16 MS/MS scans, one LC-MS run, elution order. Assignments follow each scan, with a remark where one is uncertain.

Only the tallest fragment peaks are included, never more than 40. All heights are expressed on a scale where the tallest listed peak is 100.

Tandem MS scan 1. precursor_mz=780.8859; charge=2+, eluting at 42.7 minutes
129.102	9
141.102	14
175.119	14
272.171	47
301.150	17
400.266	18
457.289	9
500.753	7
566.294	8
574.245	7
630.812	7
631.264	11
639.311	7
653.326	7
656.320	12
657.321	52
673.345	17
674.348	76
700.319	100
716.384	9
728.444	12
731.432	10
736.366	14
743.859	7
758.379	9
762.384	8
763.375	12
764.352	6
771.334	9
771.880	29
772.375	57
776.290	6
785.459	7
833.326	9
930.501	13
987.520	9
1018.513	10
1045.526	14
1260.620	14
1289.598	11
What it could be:
1) KD(+57.02)SQDSDNTIKPR (confidence 65%)
2) K(+57.02)DSQDSDNTIKPR (confidence 5%)
3) another sequence or form (confidence 30%)
Peaks accounted for (top candidate):
y1: 175.12
y2: 272.17
b2: 301.15
y3: 400.27
y11++: 630.81
b5: 631.26
y6: 728.44
p-H2O++: 771.88
p-NH3++: 772.38
b7: 833.33
y8: 930.50
y9: 1045.53
y11: 1260.62
b11: 1289.60

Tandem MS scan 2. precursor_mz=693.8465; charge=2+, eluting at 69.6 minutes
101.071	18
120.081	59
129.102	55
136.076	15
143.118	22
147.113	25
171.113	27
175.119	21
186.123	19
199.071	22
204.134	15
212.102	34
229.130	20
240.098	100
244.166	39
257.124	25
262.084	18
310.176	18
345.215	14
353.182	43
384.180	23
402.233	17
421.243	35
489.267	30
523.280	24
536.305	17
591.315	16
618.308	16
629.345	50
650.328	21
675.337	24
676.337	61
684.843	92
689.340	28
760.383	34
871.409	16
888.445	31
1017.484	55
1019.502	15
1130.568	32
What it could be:
1) (+57.02)-QALEQAAESGPTK (confidence 25%)
2) another sequence or form (confidence 75%)
Peaks accounted for:
imm Q: 101.07
y1-H2O: 129.10
y1: 147.11
a2: 229.13
b2-NH3: 240.10
b2: 257.12
y3: 345.22
b3-NH3: 353.18
y4: 402.23
y5: 489.27
y6: 618.31
p-H2O++: 684.84
y7: 689.34
y8: 760.38
y9-NH3: 871.41
y9: 888.45
y10: 1017.48
y11: 1130.57

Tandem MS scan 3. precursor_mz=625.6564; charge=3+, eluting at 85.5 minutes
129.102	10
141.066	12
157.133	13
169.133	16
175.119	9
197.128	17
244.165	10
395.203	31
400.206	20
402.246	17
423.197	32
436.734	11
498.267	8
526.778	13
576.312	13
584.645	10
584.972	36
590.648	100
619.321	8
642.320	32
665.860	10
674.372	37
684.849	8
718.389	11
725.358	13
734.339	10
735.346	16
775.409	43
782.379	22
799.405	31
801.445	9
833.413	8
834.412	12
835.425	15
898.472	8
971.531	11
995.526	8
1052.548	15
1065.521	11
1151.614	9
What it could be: no reliable match

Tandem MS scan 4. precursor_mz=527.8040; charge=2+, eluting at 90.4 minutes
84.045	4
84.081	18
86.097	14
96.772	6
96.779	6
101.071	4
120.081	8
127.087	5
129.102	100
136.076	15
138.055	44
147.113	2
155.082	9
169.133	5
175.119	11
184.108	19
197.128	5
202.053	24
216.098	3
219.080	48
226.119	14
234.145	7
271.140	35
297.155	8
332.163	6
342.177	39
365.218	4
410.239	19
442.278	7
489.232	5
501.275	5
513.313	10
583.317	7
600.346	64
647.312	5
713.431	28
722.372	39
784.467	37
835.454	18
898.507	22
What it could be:
1) (+57.02)-VNAISAGPIR (confidence 85%)
2) another sequence or form (confidence 15%)
Peaks accounted for:
imm L/I: 86.10
internal GP-CO: 127.09
a1: 129.10
internal GP: 155.08
y1: 175.12
internal SAG: 216.10
internal AGP: 226.12
b2: 271.14
b3: 342.18
y4: 442.28
y5: 513.31
y6-NH3: 583.32
y6: 600.35
y7: 713.43
y8: 784.47
y9: 898.51

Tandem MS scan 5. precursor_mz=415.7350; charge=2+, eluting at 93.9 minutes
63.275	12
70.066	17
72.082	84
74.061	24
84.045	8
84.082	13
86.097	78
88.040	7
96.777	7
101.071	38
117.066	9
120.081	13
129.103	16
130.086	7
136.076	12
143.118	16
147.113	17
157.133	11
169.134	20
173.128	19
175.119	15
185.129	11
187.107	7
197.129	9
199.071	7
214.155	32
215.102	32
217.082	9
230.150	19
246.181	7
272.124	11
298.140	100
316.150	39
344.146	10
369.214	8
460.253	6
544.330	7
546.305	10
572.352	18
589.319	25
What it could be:
1) (+57.02)-AIDDLVK (confidence 45%)
2) another sequence or form (confidence 55%)
Peaks accounted for:
imm V: 72.08
imm K-NH3: 84.08
imm L/I: 86.10
imm D: 88.04
a1: 101.07
y1-H2O: 129.10
y1-NH3: 130.09
y1: 147.11
a2: 214.16
y2: 246.18
internal IDD: 344.15
y5: 589.32

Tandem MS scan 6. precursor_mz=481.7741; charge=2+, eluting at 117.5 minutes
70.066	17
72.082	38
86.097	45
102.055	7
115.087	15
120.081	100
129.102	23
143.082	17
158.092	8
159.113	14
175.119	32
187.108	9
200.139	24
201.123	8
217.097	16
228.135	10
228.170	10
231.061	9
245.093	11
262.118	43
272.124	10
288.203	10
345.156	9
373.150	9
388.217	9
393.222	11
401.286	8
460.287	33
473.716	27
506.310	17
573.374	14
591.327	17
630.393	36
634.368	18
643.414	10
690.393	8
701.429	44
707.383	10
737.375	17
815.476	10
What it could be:
1) FNAGLATLR (confidence 99%)
Peaks accounted for:
imm L/I: 86.10
imm F: 120.08
y1-NH3: 158.09
y1: 175.12
b2-NH3: 245.09
b2: 262.12
y2: 288.20
b4-NH3: 373.15
y4: 460.29
y5: 573.37
y6: 630.39
y7: 701.43
y8: 815.48

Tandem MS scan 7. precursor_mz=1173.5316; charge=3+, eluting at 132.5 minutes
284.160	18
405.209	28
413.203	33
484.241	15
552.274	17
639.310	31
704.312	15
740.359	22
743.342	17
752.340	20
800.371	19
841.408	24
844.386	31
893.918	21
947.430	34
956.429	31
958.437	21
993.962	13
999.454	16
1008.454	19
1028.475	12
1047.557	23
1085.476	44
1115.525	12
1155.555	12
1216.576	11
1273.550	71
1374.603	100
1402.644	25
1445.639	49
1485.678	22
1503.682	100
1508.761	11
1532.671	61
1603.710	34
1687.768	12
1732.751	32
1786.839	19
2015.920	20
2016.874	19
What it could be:
1) SDATTEVKDPATDATP(+15.99)AVEASATTSEDTTSFTER (confidence 75%)
2) another sequence or form (confidence 25%)
Peaks accounted for:
internal P(+15.99)AV: 284.16
y3: 405.21
internal P(+15.99)AVE: 413.20
internal P(+15.99)AVEA: 484.24
y4: 552.27
y5: 639.31
b7: 704.31
y6: 740.36
b15-H2O++: 743.34
b15++: 752.34
y7: 841.41
b17++: 844.39
b18++: 893.92
b9: 947.43
y8: 956.43
b19++: 958.44
b20++: 993.96
y19-H2O++: 999.45
y19++: 1008.45
b21-H2O++: 1028.48
y9: 1085.48
b11: 1115.53
b12: 1216.58
y11: 1273.55
y12: 1374.60
b14: 1402.64
y13: 1445.64
b15-H2O: 1485.68
b15: 1503.68
y14: 1532.67
y15: 1603.71
b17: 1687.77
y16: 1732.75
b18: 1786.84
y19: 2015.92

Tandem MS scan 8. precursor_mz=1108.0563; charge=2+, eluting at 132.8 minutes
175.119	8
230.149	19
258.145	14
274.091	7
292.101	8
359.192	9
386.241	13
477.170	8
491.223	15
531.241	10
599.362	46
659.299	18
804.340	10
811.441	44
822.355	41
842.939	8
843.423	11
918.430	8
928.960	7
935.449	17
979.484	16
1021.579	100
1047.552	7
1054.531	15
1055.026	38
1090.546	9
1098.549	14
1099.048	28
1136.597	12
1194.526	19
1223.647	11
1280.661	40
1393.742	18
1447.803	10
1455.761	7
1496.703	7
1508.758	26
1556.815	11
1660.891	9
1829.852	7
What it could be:
1) (+57.02)-SLTGDQYLGSDPLPDGRPAAK (confidence 65%)
2) another sequence or form (confidence 35%)
Peaks accounted for:
a2: 230.15
b2: 258.15
b3: 359.19
y4: 386.24
b5: 531.24
y6: 599.36
b6: 659.30
y8: 811.44
b7: 822.36
y16++: 842.94
y18++: 928.96
b8: 935.45
y19++: 979.48
y10: 1021.58
p-H2O++: 1099.05
y11: 1136.60
b11: 1194.53
y12: 1223.65
y13: 1280.66
y14: 1393.74
y15: 1556.82
b17: 1829.85

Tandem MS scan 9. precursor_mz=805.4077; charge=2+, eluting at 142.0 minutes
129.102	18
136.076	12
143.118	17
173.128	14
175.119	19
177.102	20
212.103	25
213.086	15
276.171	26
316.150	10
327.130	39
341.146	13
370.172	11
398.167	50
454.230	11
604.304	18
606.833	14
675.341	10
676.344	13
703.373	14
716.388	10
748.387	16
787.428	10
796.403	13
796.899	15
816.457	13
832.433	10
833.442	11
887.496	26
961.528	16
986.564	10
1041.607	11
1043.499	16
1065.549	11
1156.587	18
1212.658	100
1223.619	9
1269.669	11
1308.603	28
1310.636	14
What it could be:
1) NPELLDDLHSESLK (confidence 90%)
Peaks accounted for:
y1-H2O: 129.10
b2: 212.10
b3: 341.15
b4: 454.23
y13++: 748.39
p-H2O++: 796.40
p-NH3++: 796.90
y9: 1043.50
y10: 1156.59
y11: 1269.67
Further peaks fit a co-eluting peptide: DPNAPEVALVSDQVR (2+), giving y1 175.12, b2 213.09, b3 327.13, b4 398.17, y5 604.30, y6 703.37, y7 816.46, y8 887.50, y9 986.56, y11 1212.66

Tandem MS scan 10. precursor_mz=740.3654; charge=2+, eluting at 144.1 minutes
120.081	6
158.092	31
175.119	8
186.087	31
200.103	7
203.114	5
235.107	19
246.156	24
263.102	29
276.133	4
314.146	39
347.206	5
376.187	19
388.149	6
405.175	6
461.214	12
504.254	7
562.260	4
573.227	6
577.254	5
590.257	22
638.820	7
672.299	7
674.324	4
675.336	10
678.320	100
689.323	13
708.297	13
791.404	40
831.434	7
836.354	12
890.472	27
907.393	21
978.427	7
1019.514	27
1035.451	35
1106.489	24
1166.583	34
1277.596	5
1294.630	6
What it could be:
1) (+57.02)-GAQFEVIPYGDAR (confidence 70%)
2) another sequence or form (confidence 30%)
Peaks accounted for:
imm F: 120.08
a2: 158.09
y1: 175.12
b2: 186.09
internal AQ: 200.10
y2: 246.16
internal QF: 276.13
b3: 314.15
internal FEV: 376.19
internal QFE: 405.18
b4: 461.21
a5: 562.26
b5-NH3: 573.23
b5: 590.26
y11-H2O++: 638.82
b6-NH3: 672.30
y6: 678.32
b6: 689.32
y7: 791.40
y8: 890.47
y9: 1019.51
y10: 1166.58
y11: 1294.63

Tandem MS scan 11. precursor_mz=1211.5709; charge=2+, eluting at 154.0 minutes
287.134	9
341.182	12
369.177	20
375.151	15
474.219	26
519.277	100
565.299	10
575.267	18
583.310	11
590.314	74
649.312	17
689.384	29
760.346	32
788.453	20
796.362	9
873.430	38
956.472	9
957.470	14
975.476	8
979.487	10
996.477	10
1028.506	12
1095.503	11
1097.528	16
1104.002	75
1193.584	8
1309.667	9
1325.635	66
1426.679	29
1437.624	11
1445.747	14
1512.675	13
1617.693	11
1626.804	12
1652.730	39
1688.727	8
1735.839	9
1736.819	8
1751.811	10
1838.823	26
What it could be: not identified

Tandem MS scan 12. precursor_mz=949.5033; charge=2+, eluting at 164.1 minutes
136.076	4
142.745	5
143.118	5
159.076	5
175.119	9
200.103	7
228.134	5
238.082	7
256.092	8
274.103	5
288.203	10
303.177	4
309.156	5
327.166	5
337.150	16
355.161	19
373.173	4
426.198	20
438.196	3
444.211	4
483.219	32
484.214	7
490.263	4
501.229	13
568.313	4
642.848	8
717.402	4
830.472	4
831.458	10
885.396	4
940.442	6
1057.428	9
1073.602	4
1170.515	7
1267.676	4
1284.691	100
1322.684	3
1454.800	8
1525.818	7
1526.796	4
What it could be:
1) (+57.02)-ESVAGIPNSGVIQVSDLR (confidence 50%)
2) E(+57.02)SVAGIPNSGVIQVSDLR (confidence 20%)
3) another sequence or form (confidence 30%)
Peaks accounted for (top candidate):
a1: 159.08
y1: 175.12
internal QV: 228.13
b2-H2O: 256.09
b2: 274.10
y2: 288.20
b3-H2O: 355.16
b3: 373.17
b4-H2O: 426.20
b4: 444.21
b5-H2O: 483.22
y4: 490.26
b5: 501.23
internal PNSGVI: 568.31
y12++: 642.85
y7: 830.47
y10: 1073.60
y12-NH3: 1267.68
y12: 1284.69
y14: 1454.80
y15: 1525.82

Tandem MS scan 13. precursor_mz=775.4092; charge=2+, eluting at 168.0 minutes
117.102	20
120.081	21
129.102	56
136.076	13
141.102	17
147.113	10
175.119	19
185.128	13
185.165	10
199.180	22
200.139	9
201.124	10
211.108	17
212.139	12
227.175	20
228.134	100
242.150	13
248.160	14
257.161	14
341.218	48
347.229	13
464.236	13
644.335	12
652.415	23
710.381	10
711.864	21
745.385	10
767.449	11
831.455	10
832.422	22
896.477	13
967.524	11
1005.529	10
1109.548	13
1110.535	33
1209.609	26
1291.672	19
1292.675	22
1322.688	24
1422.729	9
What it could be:
1) VQLVGDDLFVTN(+0.98)TK (confidence 98%)
Peaks accounted for:
imm F: 120.08
y1-H2O: 129.10
y1: 147.11
a2: 200.14
internal VT: 201.12
b2-NH3: 211.11
b2: 228.13
internal QL: 242.15
y2: 248.16
b3: 341.22
y4: 464.24
y6: 710.38
y10: 1110.54
y11: 1209.61
y12: 1322.69

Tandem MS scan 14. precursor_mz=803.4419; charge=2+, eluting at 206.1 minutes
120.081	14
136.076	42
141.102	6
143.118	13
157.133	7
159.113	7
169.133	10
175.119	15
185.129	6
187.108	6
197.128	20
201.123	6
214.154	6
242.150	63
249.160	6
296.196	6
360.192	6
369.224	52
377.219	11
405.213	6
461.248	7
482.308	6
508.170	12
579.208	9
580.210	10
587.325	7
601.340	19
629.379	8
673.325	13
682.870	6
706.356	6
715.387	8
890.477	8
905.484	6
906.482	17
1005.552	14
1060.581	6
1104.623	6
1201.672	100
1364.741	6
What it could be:
1) GALYPVVNYFIPPR (confidence 99%)
Peaks accounted for:
imm F: 120.08
imm Y: 136.08
internal AL-CO: 157.13
internal PV-CO: 169.13
y1: 175.12
internal AL: 185.13
internal PV: 197.13
a3: 214.15
b3: 242.15
internal PVV: 296.20
internal YPV: 360.19
y3: 369.22
a4: 377.22
b4: 405.21
y4: 482.31
b6: 601.34
y5: 629.38
y11++: 682.87
y7: 906.48
y8: 1005.55
y9: 1104.62
y10: 1201.67
y11: 1364.74

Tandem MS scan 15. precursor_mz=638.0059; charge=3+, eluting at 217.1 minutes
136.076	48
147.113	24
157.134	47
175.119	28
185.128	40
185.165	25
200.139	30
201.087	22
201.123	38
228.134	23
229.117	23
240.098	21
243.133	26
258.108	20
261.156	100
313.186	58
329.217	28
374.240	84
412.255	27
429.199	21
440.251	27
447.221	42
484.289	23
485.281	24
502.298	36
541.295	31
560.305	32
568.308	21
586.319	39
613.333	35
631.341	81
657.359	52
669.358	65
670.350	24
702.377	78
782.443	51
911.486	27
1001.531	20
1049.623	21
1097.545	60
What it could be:
1) QHVHPVGRALN(+0.98)AEDLVR (confidence 75%)
2) another sequence or form (confidence 25%)
Peaks accounted for:
y1: 175.12
internal LN(+0.98)AE: 429.20
y4-H2O: 484.29
y4: 502.30
y5-H2O: 613.33
y5: 631.34
y12++: 657.36
y6: 702.38
y9: 1001.53

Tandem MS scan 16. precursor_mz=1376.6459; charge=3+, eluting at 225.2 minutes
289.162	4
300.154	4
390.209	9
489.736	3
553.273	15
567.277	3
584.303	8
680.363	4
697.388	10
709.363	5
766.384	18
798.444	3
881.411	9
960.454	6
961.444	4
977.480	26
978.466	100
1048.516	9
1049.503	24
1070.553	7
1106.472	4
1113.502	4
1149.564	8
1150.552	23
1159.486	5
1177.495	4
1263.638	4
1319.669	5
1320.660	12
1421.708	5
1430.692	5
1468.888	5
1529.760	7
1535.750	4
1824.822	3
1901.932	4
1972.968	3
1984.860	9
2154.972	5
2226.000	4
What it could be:
1) LDAVNAITSNASC(+57.02)IVSDAVAGIC(+57.02)C(+57.02)ENTGLTAPN(+0.98)GGVYTNR selected as M+1 (confidence 90%)
Peaks accounted for:
y2: 289.16
b3: 300.15
y3: 390.21
y9++: 489.74
y4: 553.27
b6-NH3: 567.28
b6: 584.30
b7-NH3: 680.36
b7: 697.39
y6: 709.36
y7: 766.38
b8: 798.44
y8: 881.41
y9-H2O: 960.45
y9-NH3: 961.44
y9: 978.47
y10: 1049.50
b11: 1070.55
y21++: 1113.50
y11: 1150.55
y12: 1263.64
y13: 1320.66
y14: 1421.71
b14: 1430.69
b15: 1529.76
y15: 1535.75
y17: 1824.82
b19: 1901.93
b20: 1972.97
y18: 1984.86
y20: 2154.97
y21: 2226.00

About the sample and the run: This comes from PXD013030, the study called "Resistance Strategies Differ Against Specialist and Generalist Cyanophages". Recorded for this sample: organism: Synechococcus; treatment: cyanophage infection. Digestion was done with trypsin. Mass spectrometer: Q Exactive. Fragmentation method: HCD.